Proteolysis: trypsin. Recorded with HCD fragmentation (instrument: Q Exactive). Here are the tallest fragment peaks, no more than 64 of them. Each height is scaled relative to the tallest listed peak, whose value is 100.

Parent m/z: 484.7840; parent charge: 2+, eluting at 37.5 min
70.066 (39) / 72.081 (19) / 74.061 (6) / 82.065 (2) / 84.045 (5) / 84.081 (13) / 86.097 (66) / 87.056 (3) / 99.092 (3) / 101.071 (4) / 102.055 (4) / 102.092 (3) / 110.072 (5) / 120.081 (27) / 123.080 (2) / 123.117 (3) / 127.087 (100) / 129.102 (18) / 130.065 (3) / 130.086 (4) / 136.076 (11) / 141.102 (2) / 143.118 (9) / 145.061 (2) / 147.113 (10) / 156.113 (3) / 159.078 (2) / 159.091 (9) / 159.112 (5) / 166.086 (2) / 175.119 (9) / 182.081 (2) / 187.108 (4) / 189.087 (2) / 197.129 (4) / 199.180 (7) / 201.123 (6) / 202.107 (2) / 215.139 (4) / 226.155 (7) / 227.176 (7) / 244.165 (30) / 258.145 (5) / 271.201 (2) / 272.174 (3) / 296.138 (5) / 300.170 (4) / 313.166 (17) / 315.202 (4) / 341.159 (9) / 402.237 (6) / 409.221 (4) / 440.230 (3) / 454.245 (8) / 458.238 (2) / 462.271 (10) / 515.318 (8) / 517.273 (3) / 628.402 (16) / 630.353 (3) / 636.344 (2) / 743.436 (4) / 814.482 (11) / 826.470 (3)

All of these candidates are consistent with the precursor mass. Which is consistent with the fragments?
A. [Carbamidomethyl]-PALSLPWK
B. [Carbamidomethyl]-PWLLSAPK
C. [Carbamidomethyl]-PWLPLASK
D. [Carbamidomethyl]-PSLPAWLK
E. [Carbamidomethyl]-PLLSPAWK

B: [Carbamidomethyl]-PWLLSAPK.

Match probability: 0.90
Annotation: y1+ = 147.11 | y2+ = 244.17 | y3+ = 315.20 | y4+ = 402.24 | y5+ = 515.32 | y6+ = 628.40 | y7+ = 814.48 | b2+ = 341.16 | b3+ = 454.25 | y1-H2O+ = 129.10 | y1-NH3+ = 130.09 | y2-H2O+ = 226.16 | b5-H2O+ = 636.34 | a1+ = 127.09 | a2+ = 313.17 | int SA = 159.08 | int LL-CO = 199.18 | int LS = 201.12 | int LL = 227.18 | int WL-CO = 272.17 | int WL = 300.17 | imm(P) = 70.07 | imm(K-NH3) = 84.08 | imm(L/I) = 86.10 | imm(W) = 159.09